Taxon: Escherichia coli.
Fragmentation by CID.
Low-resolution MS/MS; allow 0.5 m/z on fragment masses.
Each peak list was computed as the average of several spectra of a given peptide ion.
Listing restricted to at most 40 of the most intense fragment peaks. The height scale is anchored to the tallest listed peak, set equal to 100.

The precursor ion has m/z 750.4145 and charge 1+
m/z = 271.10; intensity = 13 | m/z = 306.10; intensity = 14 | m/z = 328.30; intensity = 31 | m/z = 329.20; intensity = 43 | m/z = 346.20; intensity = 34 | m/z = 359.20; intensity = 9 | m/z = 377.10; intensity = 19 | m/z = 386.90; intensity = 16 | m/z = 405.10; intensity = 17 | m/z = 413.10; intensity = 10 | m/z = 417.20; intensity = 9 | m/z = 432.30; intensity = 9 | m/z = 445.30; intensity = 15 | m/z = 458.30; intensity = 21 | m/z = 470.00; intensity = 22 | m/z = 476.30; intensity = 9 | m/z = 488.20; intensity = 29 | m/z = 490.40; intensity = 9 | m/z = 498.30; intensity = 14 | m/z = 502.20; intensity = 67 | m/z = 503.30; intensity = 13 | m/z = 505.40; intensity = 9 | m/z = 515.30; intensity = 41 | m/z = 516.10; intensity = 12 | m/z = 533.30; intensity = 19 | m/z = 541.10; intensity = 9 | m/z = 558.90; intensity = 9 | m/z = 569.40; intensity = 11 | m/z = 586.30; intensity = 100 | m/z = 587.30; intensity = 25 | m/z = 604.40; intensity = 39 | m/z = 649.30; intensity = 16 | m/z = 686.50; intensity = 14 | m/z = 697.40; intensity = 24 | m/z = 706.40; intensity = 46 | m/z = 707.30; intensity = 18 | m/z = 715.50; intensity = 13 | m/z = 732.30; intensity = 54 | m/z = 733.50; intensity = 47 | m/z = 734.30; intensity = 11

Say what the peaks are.
- y3+ +QAK, 346.20
- y4+ +V, 445.30
- y5+ +G, 502.20
- y6+ +F, 649.30
- b3+ +TFG, 306.10
- b4+ +V, 405.10
- b5+ +Q, 533.30
- b6+ +A, 604.40
- y3-NH3+, 329.20
- b5-H2O+, 515.30
- b6-H2O+, 586.30
- prec-H2O+, 732.30
- y5+ isotope, 503.30
- b6-H2O+ isotope, 587.30

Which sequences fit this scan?
TFGVQAK [very strong, 99%]

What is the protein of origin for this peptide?
Adenosine deaminase (add, P22333), residues 129 to 135.

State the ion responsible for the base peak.
The ion b6-H2O+ gives the peak at m/z 586.30; it corresponds to the first 6 residues (TFGVQA), charge 1+ after loss of water.